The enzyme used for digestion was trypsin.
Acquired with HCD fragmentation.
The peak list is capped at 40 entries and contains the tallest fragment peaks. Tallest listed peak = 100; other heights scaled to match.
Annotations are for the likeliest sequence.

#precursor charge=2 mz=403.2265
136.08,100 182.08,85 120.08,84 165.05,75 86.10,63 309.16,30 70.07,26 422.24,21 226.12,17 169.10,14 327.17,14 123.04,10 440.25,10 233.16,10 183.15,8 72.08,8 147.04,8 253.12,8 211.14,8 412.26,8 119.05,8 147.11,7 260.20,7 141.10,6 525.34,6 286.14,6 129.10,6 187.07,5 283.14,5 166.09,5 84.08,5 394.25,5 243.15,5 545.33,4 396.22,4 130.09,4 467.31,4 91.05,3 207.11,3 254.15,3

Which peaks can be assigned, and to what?
| m/z | ion |
|---|---|
| 182.08 | y1+ |
| 253.12 | y2+ |
| 211.14 | b2+ |
| 440.25 | b5+ |
| 422.24 | b5-H2O+ |
| 183.15 | a2+ |
| 412.26 | a5+ |
| 141.10 | int PA-CO |
| 169.10 | int PA |
| 226.12 | int PAG |
| 327.17 | int PAGT |
| 70.07 | immonium P |
| 86.10 | immonium L/I |
| 136.08 | immonium Y |

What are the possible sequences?
LPAGTIAY, 0.95